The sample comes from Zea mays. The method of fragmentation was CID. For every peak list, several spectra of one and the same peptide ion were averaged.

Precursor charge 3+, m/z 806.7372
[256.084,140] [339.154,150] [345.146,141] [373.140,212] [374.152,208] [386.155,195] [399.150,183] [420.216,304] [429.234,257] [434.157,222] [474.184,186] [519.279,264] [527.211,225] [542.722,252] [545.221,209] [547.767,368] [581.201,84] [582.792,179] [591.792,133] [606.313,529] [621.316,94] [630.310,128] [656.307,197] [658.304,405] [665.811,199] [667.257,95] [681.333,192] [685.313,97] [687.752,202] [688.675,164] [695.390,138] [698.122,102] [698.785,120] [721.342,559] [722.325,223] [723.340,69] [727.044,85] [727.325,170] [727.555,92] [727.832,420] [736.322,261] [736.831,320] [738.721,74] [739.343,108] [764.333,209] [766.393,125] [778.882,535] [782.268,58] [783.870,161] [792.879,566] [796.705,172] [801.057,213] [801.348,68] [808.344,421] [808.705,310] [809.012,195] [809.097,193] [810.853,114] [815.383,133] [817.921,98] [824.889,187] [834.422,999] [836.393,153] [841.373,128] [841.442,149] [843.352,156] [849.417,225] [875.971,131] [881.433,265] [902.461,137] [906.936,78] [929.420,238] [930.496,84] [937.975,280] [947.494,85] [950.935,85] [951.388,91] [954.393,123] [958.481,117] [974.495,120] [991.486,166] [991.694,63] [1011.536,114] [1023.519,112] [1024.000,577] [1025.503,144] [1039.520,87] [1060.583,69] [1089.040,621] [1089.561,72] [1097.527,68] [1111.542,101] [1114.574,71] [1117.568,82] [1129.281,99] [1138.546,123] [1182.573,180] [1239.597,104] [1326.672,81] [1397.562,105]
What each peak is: [(420.216, "y4"), (519.279, "y5 +V"), (606.313, "y6 +S"), (721.342, "y7 +D"), (834.422, "y8 +I"), (947.494, "y9 +I"), (547.767, "y10²⁺ +M[+15.9949]"), (1023.519, "y19²⁺"), (373.140, "b3 +GWE"), (474.184, "b4 +T"), (545.221, "b5 +A"), (658.304, "b6 +L"), (1138.546, "b10"), (736.322, "b13²⁺ +VSM[+15.9949]"), (792.879, "b14²⁺ +I"), (849.417, "b15²⁺ +I"), (906.936, "b16²⁺ +D"), (930.496, "y9-NH3"), (1117.568, "y11-CH4SO"), (582.792, "y11-NH3²⁺"), (815.383, "y15-H2O²⁺"), (527.211, "b5-H2O"), (727.325, "b13-H2O²⁺"), (783.870, "b14-H2O²⁺"), (345.146, "a3"), (630.310, "a6"), (801.057, "precursor-NH3³⁺"), (429.234, "internal-IIDS"), (736.831, "b13²⁺ M+1")]
Proposed peptide: GWETALLEHTVSM[+15.9949]IIDSVSASR
Confidence: 99%
Mods: oxidation on M13
Order not fixed by the main ion series: G1-E3, L7-T10, V11-S12, S19-R22